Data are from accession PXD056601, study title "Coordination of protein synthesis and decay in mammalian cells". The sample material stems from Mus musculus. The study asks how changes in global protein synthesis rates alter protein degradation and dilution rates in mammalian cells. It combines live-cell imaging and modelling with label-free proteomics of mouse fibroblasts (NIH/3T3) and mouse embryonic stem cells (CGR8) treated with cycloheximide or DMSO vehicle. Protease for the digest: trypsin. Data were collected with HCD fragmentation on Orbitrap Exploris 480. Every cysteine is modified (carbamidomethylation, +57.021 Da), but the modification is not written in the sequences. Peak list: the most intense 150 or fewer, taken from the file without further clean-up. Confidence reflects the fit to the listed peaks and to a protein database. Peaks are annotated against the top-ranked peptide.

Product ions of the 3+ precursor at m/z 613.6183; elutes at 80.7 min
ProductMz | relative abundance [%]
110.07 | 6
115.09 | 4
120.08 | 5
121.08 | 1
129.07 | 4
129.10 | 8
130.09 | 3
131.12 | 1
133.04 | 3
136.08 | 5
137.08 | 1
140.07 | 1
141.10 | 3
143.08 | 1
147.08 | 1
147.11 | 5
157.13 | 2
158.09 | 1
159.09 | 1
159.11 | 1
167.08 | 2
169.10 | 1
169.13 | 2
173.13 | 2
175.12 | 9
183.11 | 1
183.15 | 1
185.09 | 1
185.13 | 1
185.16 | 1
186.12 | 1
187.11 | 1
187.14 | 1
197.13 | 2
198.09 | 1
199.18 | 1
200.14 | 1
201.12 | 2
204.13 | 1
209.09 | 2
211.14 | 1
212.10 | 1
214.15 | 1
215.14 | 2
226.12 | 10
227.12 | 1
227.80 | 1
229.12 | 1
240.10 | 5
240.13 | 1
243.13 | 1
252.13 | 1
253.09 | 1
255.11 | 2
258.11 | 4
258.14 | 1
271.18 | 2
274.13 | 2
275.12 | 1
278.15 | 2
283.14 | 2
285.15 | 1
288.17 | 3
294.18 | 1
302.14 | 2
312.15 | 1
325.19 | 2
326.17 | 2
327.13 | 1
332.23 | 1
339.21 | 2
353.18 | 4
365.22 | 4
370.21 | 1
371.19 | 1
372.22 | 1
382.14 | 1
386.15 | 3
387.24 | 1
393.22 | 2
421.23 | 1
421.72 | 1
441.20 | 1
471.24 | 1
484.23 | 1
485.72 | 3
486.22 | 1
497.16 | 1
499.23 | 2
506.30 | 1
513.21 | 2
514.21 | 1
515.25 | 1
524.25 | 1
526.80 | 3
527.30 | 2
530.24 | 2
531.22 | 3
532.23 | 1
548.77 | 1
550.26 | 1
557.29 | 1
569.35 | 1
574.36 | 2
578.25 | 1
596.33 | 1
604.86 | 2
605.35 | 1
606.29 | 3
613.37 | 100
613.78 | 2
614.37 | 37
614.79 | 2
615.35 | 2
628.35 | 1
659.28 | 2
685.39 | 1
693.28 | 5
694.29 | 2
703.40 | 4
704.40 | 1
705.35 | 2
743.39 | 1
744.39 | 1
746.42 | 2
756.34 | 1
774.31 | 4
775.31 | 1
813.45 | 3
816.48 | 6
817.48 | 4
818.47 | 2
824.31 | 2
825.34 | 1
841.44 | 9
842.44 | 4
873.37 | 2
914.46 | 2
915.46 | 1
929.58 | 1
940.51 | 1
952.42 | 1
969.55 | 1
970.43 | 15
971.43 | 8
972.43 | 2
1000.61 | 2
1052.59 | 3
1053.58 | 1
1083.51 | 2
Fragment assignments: y(1) +K (147.11), y(2) +M (278.15), y(4) +HD (530.24), y(5) +E (659.28), y(6) +D (774.31), y(7) +V (873.37), y(8) +P (970.43), y(8)²⁺ (485.72), y(9) +I (1083.51), y(10)²⁺ +Q (606.29), b(2) +EQ (258.11), b(3) +I (371.19), b(4) +C (531.22), b(6) +PQ (756.34), y(1)-H2O (129.10), y(1)-NH3 (130.09), y(8)-H2O (952.42), b(2)-H2O (240.10), b(3)-H2O (353.18), b(4)-H2O (513.21), internal PVD (312.15), internal DEH (382.14), internal CPQ (386.15), internal PVDE (441.20), internal DEHD (497.16), internal QICP (499.23), internal PVDEH (578.25), internal PVDEHD (693.28), imm. H (110.07), imm. C(cam) (133.04), y(8)²⁺ isotope (486.22), b(4) isotope (532.23), internal PVDEHD isotope (694.29), y(6) isotope (775.31), y(8) isotope (971.43), y(8) 2nd isotope (972.43)
Candidate sequences: {"EQICPQIPVDEHDMK": "99%"}
PTMs: only the fixed ones
Calculated monoisotopic mass: 1837.8339 Da
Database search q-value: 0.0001
Residues whose order the peaks leave open: E1-Q2, H12-D13